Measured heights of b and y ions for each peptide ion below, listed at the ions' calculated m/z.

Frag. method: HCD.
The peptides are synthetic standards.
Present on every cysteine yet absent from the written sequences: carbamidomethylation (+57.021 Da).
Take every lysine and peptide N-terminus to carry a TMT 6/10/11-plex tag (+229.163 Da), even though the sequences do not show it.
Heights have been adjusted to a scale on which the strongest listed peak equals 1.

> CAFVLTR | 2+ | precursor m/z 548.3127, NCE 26
mz=175.12 int=1.00 <y1>
mz=276.17 int=0.06 <y2>
mz=389.25 int=0.06 <y3>
mz=390.20 int=0.29 <b1>
mz=461.24 int=0.20 <b2>
mz=488.32 int=0.05 <y4>
mz=608.31 int=0.38 <b3>
mz=635.39 int=0.12 <y5>
mz=706.42 int=0.35 <y6>
mz=707.37 int=0.90 <b4>
mz=820.46 int=0.74 <b5>
mz=921.51 int=0.52 <b6>

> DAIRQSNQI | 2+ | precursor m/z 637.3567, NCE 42
mz=132.10 int=0.06 <y1>
mz=260.16 int=0.06 <y2>
mz=343.21 int=0.41 <b4 2+>
mz=345.20 int=0.73 <b1>
mz=374.20 int=0.04 <y3>
mz=407.24 int=0.08 <b5 2+>
mz=416.23 int=0.89 <b2>
mz=450.76 int=0.06 <b6 2+>
mz=507.78 int=0.34 <b7 2+>
mz=529.32 int=1.00 <b3>
mz=571.81 int=0.29 <b8 2+>
mz=589.29 int=0.04 <y5>
mz=685.42 int=0.19 <b4>
mz=745.40 int=0.14 <y6>
mz=858.48 int=0.10 <y7>
mz=900.51 int=0.04 <b6>
mz=929.52 int=0.64 <y8>
mz=1014.55 int=0.08 <b7>

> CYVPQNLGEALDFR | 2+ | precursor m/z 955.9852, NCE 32
mz=175.12 int=0.11 <y1>
mz=322.19 int=1.00 <y2>
mz=390.20 int=0.25 <b1>
mz=437.21 int=0.03 <y3>
mz=553.26 int=0.50 <b2>
mz=621.34 int=0.11 <y5>
mz=652.33 int=0.86 <b3>
mz=807.40 int=0.06 <y7>
mz=877.44 int=0.06 <b5>
mz=920.48 int=0.06 <y8>
mz=991.49 int=0.08 <b6>
mz=1034.53 int=0.03 <y9>
mz=1104.57 int=0.06 <b7>
mz=1259.64 int=0.75 <y11>
mz=1290.64 int=0.06 <b9>
mz=1358.71 int=0.08 <y12>
mz=1521.77 int=0.08 <y13>
mz=1589.78 int=0.19 <b12>

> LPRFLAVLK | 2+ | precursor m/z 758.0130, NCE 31
mz=343.25 int=0.67 <b1>
mz=376.28 int=1.00 <y1>
mz=489.36 int=0.42 <y2>
mz=570.38 int=0.14 <b8 2+>
mz=586.89 int=0.85 <y8 2+>
mz=596.41 int=0.18 <b3>
mz=659.47 int=0.15 <y4>
mz=772.55 int=0.13 <y5>
mz=856.56 int=0.09 <b5>
mz=919.62 int=0.29 <y6>
mz=927.60 int=0.12 <b6>
mz=1026.67 int=0.31 <b7>
mz=1139.75 int=0.56 <b8>
mz=1172.77 int=0.48 <y8>

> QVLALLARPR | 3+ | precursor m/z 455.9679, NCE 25
mz=175.12 int=0.23 <y1>
mz=272.17 int=0.31 <y2>
mz=306.70 int=0.21 <y5 2+>
mz=358.23 int=0.12 <b1>
mz=363.24 int=0.16 <y6 2+>
mz=398.76 int=0.09 <y7 2+>
mz=428.27 int=0.11 <y3>
mz=457.30 int=0.45 <b2>
mz=499.31 int=0.35 <y4>
mz=504.84 int=0.20 <y9 2+>
mz=547.87 int=0.46 <b8 2+>
mz=570.38 int=0.38 <b3>
mz=596.39 int=0.26 <b9 2+>
mz=612.39 int=0.29 <y5>
mz=641.42 int=1.00 <b4>
mz=725.48 int=0.13 <y6>
mz=754.50 int=0.59 <b5>
mz=867.59 int=0.04 <b6>

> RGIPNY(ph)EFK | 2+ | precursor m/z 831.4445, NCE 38
mz=376.28 int=0.76 <y1>
mz=386.27 int=0.60 <b1>
mz=443.29 int=0.34 <b2>
mz=523.34 int=0.44 <y2>
mz=553.76 int=0.07 <y6 2+>
mz=556.38 int=0.95 <b3>
mz=570.28 int=0.07 <b7 2+>
mz=652.39 int=0.12 <y3>
mz=767.47 int=0.07 <b5>
mz=895.42 int=0.07 <y4>
mz=1106.51 int=1.00 <y6>
mz=1139.54 int=0.11 <b7>
mz=1219.60 int=0.06 <y7>
mz=1276.62 int=0.24 <y8>
mz=1286.61 int=0.10 <b8>

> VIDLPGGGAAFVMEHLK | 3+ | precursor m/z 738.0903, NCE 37
mz=313.71 int=0.45 <y3 2+>
mz=329.24 int=0.19 <b1>
mz=376.28 int=0.90 <y1>
mz=378.23 int=0.08 <y4 2+>
mz=442.32 int=0.10 <b2>
mz=443.75 int=0.19 <y5 2+>
mz=489.36 int=0.89 <y2>
mz=493.29 int=0.12 <y6 2+>
mz=557.35 int=0.73 <b3>
mz=566.82 int=0.09 <y7 2+>
mz=602.34 int=0.06 <y8 2+>
mz=626.42 int=0.70 <y3>
mz=637.86 int=0.02 <y9 2+>
mz=666.37 int=0.01 <y10 2+>
mz=670.43 int=1.00 <b4>
mz=694.88 int=0.02 <y11 2+>
mz=723.39 int=0.02 <y12 2+>
mz=755.46 int=0.41 <y4>
mz=767.49 int=0.02 <b5>
mz=771.92 int=0.19 <y13 2+>
mz=824.51 int=0.06 <b6>
mz=828.46 int=0.05 <y14 2+>
mz=862.46 int=0.04 <b15 2+>
mz=881.53 int=0.06 <b7>
mz=886.50 int=0.60 <y5>
mz=919.00 int=0.02 <b16 2+>
mz=938.55 int=0.26 <b8>
mz=985.57 int=0.23 <y6>
mz=1009.59 int=0.22 <b9>
mz=1080.63 int=0.43 <b10>
mz=1132.64 int=0.11 <y7>
mz=1203.68 int=0.04 <y8>
mz=1227.69 int=0.16 <b11>
mz=1326.76 int=0.06 <b12>
mz=1445.78 int=0.02 <y12>
mz=1457.80 int=0.02 <b13>
mz=1542.83 int=0.04 <y13>
mz=1586.84 int=0.05 <b14>

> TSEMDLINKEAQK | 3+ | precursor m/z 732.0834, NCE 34
mz=331.22 int=0.24 <b1>
mz=376.28 int=0.51 <y1>
mz=418.25 int=0.14 <b2>
mz=504.33 int=0.19 <y2>
mz=531.34 int=0.19 <y5 2+>
mz=547.29 int=0.30 <b3>
mz=575.37 int=0.46 <y3>
mz=588.36 int=0.38 <y6 2+>
mz=644.90 int=0.19 <y7 2+>
mz=678.33 int=0.11 <b4>
mz=701.45 int=1.00 <y8 2+>
mz=704.41 int=0.30 <y4>
mz=745.92 int=0.19 <b9 2+>
mz=758.96 int=0.14 <y9 2+>
mz=793.36 int=0.86 <b5>
mz=810.44 int=0.35 <b10 2+>
mz=824.48 int=0.16 <y10 2+>
mz=845.96 int=0.22 <b11 2+>
mz=889.00 int=0.11 <y11 2+>
mz=906.44 int=0.27 <b6>
mz=909.99 int=0.16 <b12 2+>
mz=932.52 int=0.24 <y12 2+>
mz=1061.67 int=0.05 <y5>
mz=1175.71 int=0.14 <y6>